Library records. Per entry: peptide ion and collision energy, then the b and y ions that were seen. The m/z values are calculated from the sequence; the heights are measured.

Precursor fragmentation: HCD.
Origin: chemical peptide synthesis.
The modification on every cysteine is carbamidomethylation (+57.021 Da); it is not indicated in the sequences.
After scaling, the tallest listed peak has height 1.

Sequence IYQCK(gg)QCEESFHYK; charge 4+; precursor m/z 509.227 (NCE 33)
147.113 0.70 y(1)+ | 224.121 0.08 y(3)++ | 277.155 0.28 b(2)+ | 310.176 0.73 y(2)+ | 341.171 0.16 y(5)++ | 405.213 0.14 b(3)+ | 447.235 0.52 y(3)+ | 550.229 0.42 y(8)++
565.244 0.08 b(4)+ | 594.303 0.48 y(4)+ | 614.259 0.06 y(9)++ | 640.938 0.07 y(13)+++ | 681.336 1.00 y(5)+ | 735.328 0.21 y(10)++ | 810.378 0.89 y(6)+ | 815.343 0.45 y(11)++
939.421 0.43 y(7)+ | 1099.451 0.40 y(8)+ | 1227.510 0.13 y(9)+

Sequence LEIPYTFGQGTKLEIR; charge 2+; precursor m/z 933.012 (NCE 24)
175.119 0.01 y(1)+ | 243.134 0.13 b(2)+ | 288.203 0.05 y(2)+ | 356.218 0.03 b(3)+ | 417.246 0.01 y(3)+ | 625.349 0.03 y(11)++ | 717.382 0.01 b(6)+ | 755.407 1.00 y(13)++
811.949 0.24 y(14)++ | 816.494 0.02 y(7)+ | 864.450 0.02 b(7)+ | 876.470 0.02 y(15)++ | 944.552 0.02 y(8)+ | 1001.574 0.06 y(9)+ | 1148.642 0.05 y(10)+ | 1249.690 0.04 y(11)+
1412.753 0.02 y(12)+ | 1509.806 0.14 y(13)+ | 1577.821 0.03 b(14)+ | 1690.905 0.01 b(15)+

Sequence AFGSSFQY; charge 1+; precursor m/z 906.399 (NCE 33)
182.081 0.05 y(1)+ | 219.113 0.45 b(2)+ | 276.134 1.00 b(3)+ | 310.140 0.33 y(2)+ | 363.166 0.32 b(4)+ | 450.198 0.17 b(5)+ | 457.208 0.09 y(3)+ | 597.267 0.09 b(6)+
688.294 0.02 y(6)+ | 725.325 0.05 b(7)+

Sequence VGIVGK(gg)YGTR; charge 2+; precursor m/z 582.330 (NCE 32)
157.097 0.05 b(2)+ | 175.119 0.04 y(1)+ | 270.181 0.27 b(3)+ | 276.167 0.02 y(2)+ | 333.188 0.08 y(3)+ | 369.250 0.02 b(4)+ | 369.698 0.02 y(5)++ | 398.209 0.05 y(6)++
447.743 0.16 y(7)++ | 496.251 0.17 y(4)+ | 504.285 0.04 y(8)++ | 532.796 0.03 y(9)++ | 668.409 0.02 b(6)+ | 738.389 0.12 y(5)+ | 795.411 1.00 y(6)+ | 894.479 0.62 y(7)+
1007.563 0.05 y(8)+ | 1064.585 0.13 y(9)+

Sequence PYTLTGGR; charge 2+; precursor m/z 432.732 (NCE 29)
175.119 0.05 y(1)+ | 261.123 0.26 b(2)+ | 289.162 0.05 y(3)+ | 362.171 0.13 b(3)+ | 384.206 0.02 y(7)++ | 390.210 0.25 y(4)+ | 475.255 0.02 b(4)+ | 503.294 0.21 y(5)+
576.303 0.03 b(5)+ | 604.341 1.00 y(6)+ | 633.324 0.01 b(6)+ | 767.405 0.38 y(7)+